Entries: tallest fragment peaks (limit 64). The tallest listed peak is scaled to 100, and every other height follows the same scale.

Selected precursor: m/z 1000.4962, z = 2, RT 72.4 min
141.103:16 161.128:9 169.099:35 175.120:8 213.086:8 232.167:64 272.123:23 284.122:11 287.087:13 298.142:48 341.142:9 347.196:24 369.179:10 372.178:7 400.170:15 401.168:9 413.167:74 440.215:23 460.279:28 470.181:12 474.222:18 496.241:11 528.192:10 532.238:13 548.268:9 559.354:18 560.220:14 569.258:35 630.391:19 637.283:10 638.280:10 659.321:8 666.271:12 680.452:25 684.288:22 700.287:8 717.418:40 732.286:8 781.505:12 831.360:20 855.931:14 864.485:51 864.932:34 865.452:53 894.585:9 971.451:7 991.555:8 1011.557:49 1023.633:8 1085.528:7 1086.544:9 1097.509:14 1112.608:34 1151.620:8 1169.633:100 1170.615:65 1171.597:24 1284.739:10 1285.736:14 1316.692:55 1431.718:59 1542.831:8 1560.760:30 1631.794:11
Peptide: unknown
Neutral mass: 1998.978 Da

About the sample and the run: Taxon: Homo sapiens. Recorded for this sample: material: kidney biopsy, formalin-fixed paraffin-embedded; clinical group: focal segmental glomerulosclerosis (children). Digested with trypsin. Fragmentation: HCD; instrument: Q Exactive HF.